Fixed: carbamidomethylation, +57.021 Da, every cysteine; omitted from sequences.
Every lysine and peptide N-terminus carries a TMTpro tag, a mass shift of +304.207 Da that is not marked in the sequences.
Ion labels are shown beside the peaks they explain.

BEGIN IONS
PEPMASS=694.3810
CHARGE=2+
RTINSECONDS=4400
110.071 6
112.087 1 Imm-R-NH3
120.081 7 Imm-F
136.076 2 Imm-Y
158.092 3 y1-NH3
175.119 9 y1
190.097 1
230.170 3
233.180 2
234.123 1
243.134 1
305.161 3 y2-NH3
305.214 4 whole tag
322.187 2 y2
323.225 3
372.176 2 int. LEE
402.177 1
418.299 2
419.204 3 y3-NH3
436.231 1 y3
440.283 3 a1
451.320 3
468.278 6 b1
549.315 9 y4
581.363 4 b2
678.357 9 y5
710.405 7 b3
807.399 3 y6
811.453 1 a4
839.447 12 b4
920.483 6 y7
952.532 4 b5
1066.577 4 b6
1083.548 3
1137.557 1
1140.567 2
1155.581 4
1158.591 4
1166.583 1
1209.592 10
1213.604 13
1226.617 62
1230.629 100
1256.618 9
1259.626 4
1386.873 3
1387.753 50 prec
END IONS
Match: YLEELNFR
Assignment confidence: 99%
Modifications: only the fixed ones; Molecular formula: C58[13C]7H99N13[15N]2O18; Calculated monoisotopic mass: 1386.7468 Da; Error: +0.5 ppm; Intensity explained: 39%; Cleavages seen: 7 of 7; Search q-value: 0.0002; From protein: Ubiquitin carboxyl-terminal hydrolase 11 (Usp11, Q5D006); Taxon: Rattus norvegicus; Stretches of unproven order: none

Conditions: Species: Rattus norvegicus. Sample details: material: hippocampus; time: aged (70 weeks old at start); tmt mix: ethanol gavage and water gavage rats; fraction: 1. enzyme=trypsin. The measurements were made on Q Exactive HF.